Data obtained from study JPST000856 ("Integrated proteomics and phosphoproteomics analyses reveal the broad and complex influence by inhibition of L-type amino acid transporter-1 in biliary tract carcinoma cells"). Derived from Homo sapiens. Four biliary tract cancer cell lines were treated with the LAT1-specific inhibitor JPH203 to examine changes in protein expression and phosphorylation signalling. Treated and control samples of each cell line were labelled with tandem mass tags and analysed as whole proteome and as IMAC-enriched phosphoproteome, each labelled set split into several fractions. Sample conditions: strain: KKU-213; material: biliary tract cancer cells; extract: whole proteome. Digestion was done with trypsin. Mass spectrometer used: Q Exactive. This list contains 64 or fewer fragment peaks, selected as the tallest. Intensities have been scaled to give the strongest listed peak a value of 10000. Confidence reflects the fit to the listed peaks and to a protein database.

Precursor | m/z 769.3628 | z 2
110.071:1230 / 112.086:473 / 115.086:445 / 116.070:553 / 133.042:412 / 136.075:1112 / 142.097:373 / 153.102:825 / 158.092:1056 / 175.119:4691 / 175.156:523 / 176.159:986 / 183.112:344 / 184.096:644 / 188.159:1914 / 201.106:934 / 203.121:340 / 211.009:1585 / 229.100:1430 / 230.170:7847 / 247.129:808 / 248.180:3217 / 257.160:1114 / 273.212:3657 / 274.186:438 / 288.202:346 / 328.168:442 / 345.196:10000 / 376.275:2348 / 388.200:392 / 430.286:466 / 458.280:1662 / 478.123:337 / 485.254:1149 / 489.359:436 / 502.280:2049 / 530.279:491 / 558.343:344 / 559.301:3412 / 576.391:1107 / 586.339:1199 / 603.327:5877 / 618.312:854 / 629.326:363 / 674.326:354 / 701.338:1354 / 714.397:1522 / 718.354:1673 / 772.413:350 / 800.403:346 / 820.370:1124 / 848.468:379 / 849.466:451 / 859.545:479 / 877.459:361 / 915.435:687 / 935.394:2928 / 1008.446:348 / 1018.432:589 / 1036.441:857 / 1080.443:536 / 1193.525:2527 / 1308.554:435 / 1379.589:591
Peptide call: [+229.1629]-N[+0.9840]LC[+57.0215]SDDTPMVR
How sure: confident
Not ruled out: none
PTMs: a TMT 6/10/11-plex tag on the N-terminus, deamidation on N1 and carbamidomethylation on C3
Formula: C59[13C]4H105N16[15N]O23S2
Calculated monoisotopic mass: 1536.7115 Da
Precursor mass error: -0.3 ppm
Share of listed intensity explained: 59%
Bond coverage: 8 of 10
Taxon: Homo sapiens
Measured neutral mass: 1536.711 Da
Marked peaks:
ion	m/z
y1	175.119
y2	274.186
y4	502.280
y5	603.327
y6	718.354
y9	1080.443
y10	1193.525
b1	345.196
b2	458.280
b3	618.312
b5	820.370
b6	935.394
b7	1036.441
y1-17	158.092
y2-17	257.160
y3-17	388.200
y4-17	485.254
b7-18	1018.432
a2	430.286
a7	1008.446
int PM-28	201.106
int PM	229.100
int PMV	328.168
int C[+57.0215]SDD	478.123
imm. R-17	112.086
imm. C(cam)	133.042
tag ion	230.170